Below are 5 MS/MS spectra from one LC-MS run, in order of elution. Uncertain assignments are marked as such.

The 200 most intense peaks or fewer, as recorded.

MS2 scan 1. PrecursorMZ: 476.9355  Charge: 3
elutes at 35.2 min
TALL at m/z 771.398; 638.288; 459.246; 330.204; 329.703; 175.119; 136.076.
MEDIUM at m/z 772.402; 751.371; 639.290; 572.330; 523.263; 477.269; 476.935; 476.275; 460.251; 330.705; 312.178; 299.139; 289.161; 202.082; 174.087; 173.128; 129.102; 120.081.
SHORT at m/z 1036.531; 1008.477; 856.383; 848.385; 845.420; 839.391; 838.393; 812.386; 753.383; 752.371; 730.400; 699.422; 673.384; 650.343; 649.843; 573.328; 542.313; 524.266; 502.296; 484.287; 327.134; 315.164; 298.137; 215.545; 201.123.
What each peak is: none
Match: none found
Precursor neutral mass: 1427.785 Da

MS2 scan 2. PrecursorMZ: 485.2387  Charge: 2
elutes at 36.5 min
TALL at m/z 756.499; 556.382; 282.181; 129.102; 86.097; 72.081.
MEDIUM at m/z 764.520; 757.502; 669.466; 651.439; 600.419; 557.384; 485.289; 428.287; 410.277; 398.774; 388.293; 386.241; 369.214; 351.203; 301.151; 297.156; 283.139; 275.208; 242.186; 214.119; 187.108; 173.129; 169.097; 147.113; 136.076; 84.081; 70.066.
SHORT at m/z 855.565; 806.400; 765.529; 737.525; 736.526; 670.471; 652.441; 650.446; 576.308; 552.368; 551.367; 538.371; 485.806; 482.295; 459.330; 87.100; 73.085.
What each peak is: none
Match: not identified
Precursor neutral mass: 968.463 Da
Seems to contain ions of: GGVSLPALKK (2+, m/z 485.31): y(1)+ 147.11, b(3)+ 214.12, y(2)+ 275.21, b(4)+ 301.15, y(3)+ 388.29, y(4)+ 459.33, y(5)+ 556.38, y(6)+ 669.47, y(7)+ 756.50, y(8)+ 855.57

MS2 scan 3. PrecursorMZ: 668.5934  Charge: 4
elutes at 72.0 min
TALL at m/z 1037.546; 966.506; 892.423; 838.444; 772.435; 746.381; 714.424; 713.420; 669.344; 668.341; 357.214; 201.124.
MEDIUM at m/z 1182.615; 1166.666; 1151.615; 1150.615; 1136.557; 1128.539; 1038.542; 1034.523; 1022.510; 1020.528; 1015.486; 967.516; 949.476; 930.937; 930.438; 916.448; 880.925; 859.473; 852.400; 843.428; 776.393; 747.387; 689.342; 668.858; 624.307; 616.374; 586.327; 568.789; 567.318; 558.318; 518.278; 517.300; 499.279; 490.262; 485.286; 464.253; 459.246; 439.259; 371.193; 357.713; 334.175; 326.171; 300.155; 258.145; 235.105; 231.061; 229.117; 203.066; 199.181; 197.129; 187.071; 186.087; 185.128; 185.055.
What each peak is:
y(2)-NH3+: 258.15
int. PVE: 326.17
y(6)++: 357.21
y(6)++ isotope: 357.71
int. ELQ: 371.19
int. PVEL: 439.26
y(4)-H2O+: 499.28
y(4)+: 517.30
int. PVELQ: 567.32
y(5)+: 616.37
b(11)-H2O++: 624.31
y(6)+: 713.42
y(6)+ isotope: 714.42
b(16)++: 880.93
b(17)++: 930.44
b(17)++ isotope: 930.94
y(11)+: 1166.67
Match: GVQGFQDYIEKHCPSAVVPVELQK (prob. 60%)
Precursor neutral mass: 2670.344 Da

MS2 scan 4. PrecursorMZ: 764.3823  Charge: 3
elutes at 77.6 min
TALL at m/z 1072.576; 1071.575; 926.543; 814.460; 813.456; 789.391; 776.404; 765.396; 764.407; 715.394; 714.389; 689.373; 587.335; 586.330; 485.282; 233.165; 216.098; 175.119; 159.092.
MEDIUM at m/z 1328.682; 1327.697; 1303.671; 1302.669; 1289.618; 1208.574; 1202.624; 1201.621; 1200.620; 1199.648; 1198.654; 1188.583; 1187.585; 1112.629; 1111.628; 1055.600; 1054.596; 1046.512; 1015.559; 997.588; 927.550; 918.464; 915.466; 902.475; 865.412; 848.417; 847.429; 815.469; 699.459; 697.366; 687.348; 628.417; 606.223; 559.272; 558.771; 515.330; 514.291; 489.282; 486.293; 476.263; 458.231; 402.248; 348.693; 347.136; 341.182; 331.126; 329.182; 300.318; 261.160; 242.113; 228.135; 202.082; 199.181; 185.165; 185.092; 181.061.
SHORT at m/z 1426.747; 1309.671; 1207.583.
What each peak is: none
Match: no reliable match
Precursor neutral mass: 2290.125 Da
Seems to contain ions of: TNIEPWVCANIIR (2+, m/z 764.90): y(1)+ 175.12, b(2)+ 216.10, b(3)+ 329.18, y(4)+ 515.33, y(6)+ 689.37, y(9)+ 1071.58, y(10)+ 1200.62

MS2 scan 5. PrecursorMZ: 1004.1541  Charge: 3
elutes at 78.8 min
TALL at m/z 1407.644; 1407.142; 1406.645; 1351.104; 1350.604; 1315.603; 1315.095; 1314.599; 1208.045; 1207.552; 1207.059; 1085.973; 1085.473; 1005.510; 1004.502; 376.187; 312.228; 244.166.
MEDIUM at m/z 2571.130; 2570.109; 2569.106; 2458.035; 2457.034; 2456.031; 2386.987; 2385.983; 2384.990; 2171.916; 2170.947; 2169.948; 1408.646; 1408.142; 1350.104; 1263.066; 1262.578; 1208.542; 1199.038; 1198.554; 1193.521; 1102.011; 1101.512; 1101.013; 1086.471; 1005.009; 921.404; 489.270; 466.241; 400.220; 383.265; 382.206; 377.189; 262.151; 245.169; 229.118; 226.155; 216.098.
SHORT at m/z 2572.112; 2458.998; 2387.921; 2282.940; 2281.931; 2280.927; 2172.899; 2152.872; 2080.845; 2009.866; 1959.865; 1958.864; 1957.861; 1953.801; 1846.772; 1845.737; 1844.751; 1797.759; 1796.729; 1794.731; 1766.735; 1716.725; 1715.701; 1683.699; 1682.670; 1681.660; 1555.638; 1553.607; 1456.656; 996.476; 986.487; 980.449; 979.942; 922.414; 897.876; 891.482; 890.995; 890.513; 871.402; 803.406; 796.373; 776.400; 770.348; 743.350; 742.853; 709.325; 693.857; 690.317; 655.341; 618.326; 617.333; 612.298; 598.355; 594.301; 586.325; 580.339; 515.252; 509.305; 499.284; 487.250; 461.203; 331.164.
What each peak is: none
Match: not identified
Precursor neutral mass: 3009.440 Da

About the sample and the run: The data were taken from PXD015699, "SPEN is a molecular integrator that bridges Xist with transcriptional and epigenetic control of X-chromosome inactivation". Taxon: Mus musculus. Experimental condition: material: nuclear extract; extract: GFP-trap immunoprecipitate. The proteins underwent trypsin digestion. The peptide ions were fragmented by HCD; the mass spectrometer was Q Exactive HF-X.